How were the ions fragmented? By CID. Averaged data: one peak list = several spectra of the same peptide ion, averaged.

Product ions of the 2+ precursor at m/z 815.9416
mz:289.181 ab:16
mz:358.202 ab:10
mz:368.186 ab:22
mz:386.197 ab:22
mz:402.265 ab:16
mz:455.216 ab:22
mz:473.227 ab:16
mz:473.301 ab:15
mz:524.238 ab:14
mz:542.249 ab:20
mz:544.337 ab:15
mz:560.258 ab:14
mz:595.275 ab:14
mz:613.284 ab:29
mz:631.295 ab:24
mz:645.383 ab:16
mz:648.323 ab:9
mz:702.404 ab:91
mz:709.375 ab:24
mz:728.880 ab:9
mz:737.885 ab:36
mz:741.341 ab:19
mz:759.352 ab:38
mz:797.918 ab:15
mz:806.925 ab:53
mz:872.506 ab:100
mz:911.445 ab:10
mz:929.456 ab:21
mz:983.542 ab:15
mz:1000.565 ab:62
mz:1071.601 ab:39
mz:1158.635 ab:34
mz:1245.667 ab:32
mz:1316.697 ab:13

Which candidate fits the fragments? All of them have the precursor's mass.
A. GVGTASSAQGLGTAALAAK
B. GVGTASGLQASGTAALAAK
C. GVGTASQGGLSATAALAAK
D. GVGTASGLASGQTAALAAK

It's A: GVGTASSAQGLGTAALAAK.

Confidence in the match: 0.99
Fragment ions: 289.181 (y3) | 358.202 (a5) | 368.186 (b5-18) | 386.197 (b5) | 402.265 (y4) | 455.216 (b6-18) | 473.227 (b6) | 473.301 (y5) | 542.249 (b7-18) | 544.337 (y6) | 560.258 (b7) | 613.284 (b8-18) | 631.295 (b8) | 645.383 (y7) | 702.404 (y8) | 709.375 (y16(2+)) | 728.880 (y17-18(2+)) | 737.885 (y17(2+)) | 741.341 (b9-18) | 759.352 (b9) | 806.925 (parent-18(2+)) | 872.506 (y10) | 911.445 (b11-18) | 929.456 (b11) | 983.542 (y11-17) | 1000.565 (y11) | 1071.601 (y12) | 1158.635 (y13) | 1245.667 (y14) | 1316.697 (y15)